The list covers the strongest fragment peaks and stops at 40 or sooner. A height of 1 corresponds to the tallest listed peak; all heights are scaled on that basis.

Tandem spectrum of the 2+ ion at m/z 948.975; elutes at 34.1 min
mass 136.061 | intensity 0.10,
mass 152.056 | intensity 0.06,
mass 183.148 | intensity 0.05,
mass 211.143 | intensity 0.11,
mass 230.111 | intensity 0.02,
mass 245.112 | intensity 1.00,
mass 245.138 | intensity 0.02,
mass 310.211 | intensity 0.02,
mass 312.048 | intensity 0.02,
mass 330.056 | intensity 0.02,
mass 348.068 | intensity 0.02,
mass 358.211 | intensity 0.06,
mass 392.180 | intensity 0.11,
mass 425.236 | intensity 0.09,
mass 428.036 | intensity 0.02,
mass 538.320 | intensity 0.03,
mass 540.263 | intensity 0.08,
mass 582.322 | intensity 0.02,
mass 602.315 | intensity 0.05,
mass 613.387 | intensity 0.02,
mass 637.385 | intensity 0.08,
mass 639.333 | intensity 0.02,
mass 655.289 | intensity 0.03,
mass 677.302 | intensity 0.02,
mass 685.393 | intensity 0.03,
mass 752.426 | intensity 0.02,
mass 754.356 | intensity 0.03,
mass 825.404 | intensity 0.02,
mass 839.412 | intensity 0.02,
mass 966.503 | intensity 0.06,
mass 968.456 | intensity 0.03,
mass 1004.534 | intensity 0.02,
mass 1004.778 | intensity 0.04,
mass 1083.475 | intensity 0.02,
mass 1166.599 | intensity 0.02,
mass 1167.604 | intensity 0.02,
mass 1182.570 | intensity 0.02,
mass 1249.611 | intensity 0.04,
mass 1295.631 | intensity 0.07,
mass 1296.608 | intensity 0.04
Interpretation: IVDPLVDDVAEEPLFPE (confidence 0.98)
Molecular formula: C87H133N17O30
Theoretical neutral mass: 1895.9404 Da
Bonds covered: 8 of 16
Protein: Cell division protein FtsZ (ftsZ, B8H080)
Residues whose order the peaks leave open: I1-P4, D7-V9, A10-E11, P13-L14, P16-E17
Identified fragments: 183.148 is internal PL-CO | 211.143 is internal PL | 245.112 is y2 | 310.211 is internal PLV | 358.211 is internal PLF | 392.180 is y3 | 425.236 is b4 | 538.320 is b5 | 540.263 is internal PLVDD | 602.315 is y5 | 637.385 is b6 | 639.333 is internal PLVDDV | 966.503 is b9 | 1166.599 is b11 | 1167.604 is b11 isotope | 1295.631 is b12

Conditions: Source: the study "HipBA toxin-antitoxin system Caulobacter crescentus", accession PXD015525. The sample was taken from Caulobacter vibrioides NA1000. Sample conditions: strain: NA1000; material: cells; genotype: wild type; time: exponential phase; medium: PYE; extract: SCX fraction, IMAC phosphopeptide enrichment. Enzyme: trypsin. For these measurements the instrument was Q Exactive and fragmentation was done by HCD.